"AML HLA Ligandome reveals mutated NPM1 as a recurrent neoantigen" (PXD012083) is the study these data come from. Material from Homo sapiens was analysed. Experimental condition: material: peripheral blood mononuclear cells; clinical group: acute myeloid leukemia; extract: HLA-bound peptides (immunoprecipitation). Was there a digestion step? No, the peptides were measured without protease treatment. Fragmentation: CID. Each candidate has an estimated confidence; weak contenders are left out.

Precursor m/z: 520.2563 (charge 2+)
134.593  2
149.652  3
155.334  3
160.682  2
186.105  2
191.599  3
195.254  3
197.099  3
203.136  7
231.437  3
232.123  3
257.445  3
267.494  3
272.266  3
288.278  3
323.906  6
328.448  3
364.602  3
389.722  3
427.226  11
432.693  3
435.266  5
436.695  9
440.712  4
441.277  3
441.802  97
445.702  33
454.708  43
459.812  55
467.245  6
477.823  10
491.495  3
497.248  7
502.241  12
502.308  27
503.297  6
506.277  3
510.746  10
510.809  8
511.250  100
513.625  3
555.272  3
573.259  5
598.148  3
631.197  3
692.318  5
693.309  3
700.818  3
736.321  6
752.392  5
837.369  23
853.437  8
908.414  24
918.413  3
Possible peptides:
  DATERYTAL (99%)
Modified residues: none
Mass error: -0.1 ppm
Matched intensity: 44%
Cleavages seen: 6 of 8
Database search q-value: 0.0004
Protein: Microtubule-actin cross-linking factor 1, isoforms 1/2/3/4/5 (MACF1, Q9UPN3)
Residues: 3975-3983
Protein's organism: Homo sapiens
Precursor neutral mass: 1038.498 Da
Order not fixed by the main ion series: D1-A2, E4-R5
Explained peaks: y2 203.136, y7(2+) 427.226, b8-H2O(2+) 445.702, b8(2+) 454.708, y4 467.245, prec-H2O(2+) 511.250, b5 573.259, b6 736.321, y6 752.392, b7 837.369, y7 853.437, b8 908.414